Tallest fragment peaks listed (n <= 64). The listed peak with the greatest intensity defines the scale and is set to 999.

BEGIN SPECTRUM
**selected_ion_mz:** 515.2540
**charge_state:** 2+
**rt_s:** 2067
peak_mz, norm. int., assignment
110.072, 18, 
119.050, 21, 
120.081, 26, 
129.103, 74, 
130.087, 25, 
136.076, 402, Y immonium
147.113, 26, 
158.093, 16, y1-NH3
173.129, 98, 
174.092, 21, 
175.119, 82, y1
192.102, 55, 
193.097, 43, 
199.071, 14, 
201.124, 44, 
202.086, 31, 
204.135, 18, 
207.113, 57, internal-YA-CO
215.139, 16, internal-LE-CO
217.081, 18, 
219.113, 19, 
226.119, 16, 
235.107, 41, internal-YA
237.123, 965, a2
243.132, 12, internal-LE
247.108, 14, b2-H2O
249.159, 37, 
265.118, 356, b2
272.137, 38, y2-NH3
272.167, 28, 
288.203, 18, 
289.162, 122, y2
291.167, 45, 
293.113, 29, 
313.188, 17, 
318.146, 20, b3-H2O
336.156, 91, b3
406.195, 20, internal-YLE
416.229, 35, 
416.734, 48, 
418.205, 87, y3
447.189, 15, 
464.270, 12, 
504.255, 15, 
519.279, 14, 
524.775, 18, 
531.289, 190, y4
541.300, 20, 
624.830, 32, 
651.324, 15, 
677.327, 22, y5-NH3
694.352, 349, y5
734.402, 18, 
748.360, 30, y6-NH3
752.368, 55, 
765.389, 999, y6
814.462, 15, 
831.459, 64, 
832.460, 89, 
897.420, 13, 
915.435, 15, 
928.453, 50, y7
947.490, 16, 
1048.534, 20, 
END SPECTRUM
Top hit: TYAYLENR (almost certain)
Formula: C46H68N12O15 | Calculated mass: 1028.4927 Da | Precursor mass error: +0.7 ppm | Bonds covered: 7 of 7 | From protein: Poly(A) RNA polymerase GLD2 (TENT2, Q6PIY7) | Organism: Homo sapiens | Neutral mass: 1028.493 Da

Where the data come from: Species sampled: Homo sapiens. The digesting enzyme was trypsin. The method of fragmentation was HCD.